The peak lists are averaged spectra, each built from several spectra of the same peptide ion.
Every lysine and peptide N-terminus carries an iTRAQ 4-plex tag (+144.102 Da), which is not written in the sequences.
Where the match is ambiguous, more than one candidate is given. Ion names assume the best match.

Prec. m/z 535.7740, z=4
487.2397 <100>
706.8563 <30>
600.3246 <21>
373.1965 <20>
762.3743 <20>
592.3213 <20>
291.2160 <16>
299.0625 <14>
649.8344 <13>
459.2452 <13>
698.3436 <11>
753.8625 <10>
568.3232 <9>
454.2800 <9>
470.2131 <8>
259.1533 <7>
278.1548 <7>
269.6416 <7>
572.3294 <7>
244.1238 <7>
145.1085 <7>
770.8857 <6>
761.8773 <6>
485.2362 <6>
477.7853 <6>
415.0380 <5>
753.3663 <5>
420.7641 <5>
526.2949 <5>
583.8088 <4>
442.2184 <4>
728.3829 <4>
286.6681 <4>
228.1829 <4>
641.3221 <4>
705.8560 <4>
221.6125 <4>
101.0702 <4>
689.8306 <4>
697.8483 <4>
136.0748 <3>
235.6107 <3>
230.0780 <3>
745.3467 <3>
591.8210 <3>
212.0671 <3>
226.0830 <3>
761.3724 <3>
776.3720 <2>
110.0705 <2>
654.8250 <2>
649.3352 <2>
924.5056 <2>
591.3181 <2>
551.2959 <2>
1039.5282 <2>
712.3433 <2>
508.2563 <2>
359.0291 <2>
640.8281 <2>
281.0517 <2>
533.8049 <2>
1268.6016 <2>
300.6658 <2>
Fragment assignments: 101.0702 Q immonium | 136.0748 Y immonium | 145.1085 tag ion | 230.0780 ND internal | 259.1533 b1 | 291.2160 y1 | 373.1965 b2 | 420.7641 y4++ | 454.2800 y2 | 459.2452 a3 | 470.2131 b3-NH3 | 477.7853 y5++ | 487.2397 b3 | 526.2949 y6-NH3++ | 551.2959 y3-NH3 | 568.3232 y3 | 572.3294 a4 | 583.8088 y7-NH3++ | 592.3213 y7++ | 600.3246 b4 | 640.8281 y8-H2O++ | 641.3221 y8-NH3++ | 649.8344 y8++ | 697.8483 y9-H2O++ | 698.3436 y9-NH3++ | 706.8563 y9++ | 728.3829 b5 | 761.8773 y10-H2O++ | 762.3743 y10-NH3++ | 770.8857 y10++
Potential peptides:
* NNNIQNDDNNKNYK: near certain, 99%
Chemical formula: C80[13C]9H142N27[15N]3O31
Stretches of unproven order: D8-N9

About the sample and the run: The sample derives from Plasmodium falciparum. Which fragmentation method? HCD.